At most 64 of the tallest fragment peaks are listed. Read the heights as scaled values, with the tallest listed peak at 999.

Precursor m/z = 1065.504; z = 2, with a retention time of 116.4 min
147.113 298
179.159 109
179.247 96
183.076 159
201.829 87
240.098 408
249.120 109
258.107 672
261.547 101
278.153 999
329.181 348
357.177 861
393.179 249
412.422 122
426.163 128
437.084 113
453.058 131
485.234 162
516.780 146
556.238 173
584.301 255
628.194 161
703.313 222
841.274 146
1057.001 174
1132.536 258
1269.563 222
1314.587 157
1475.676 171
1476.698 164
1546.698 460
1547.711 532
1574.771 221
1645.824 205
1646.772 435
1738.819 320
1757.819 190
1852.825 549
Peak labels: 147.113 -> y1; 278.153 -> y2; 393.179 -> y3; 556.238 -> y4; 703.313 -> y5; 1132.536 -> y8; 1475.676 -> y11; 1546.698 -> y12; 258.107 -> b3; 357.177 -> b4; 485.234 -> b5; 584.301 -> b6; 1314.587 -> b12; 1574.771 -> b14; 1852.825 -> b16; 183.076 -> b2-H2O; 240.098 -> b3-H2O; 329.181 -> a4; 1057.001 -> precursor-NH3(2+); 426.163 -> int(FYD); 1547.711 -> y12 iso1
Top candidate: (ac)-ASGVQVADEVC(cam)RIFYDMK [0.99]
Mods: acetylation on the N-terminus and carbamidomethylation on C11
Protein's organism: Mus musculus
Observed mass: 2128.993 Da

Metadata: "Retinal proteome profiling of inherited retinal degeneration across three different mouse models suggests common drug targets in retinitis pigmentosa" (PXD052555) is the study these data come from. The sample was obtained from Mus musculus. Sample details: material: retina; genotype: wild type; health: healthy; time: postnatal day 38; setting: dark rearing to postnatal day 28, then cyclic light rearing for 9 days; sex: female. Digestion was done with trypsin. Setup: Q Exactive, HCD.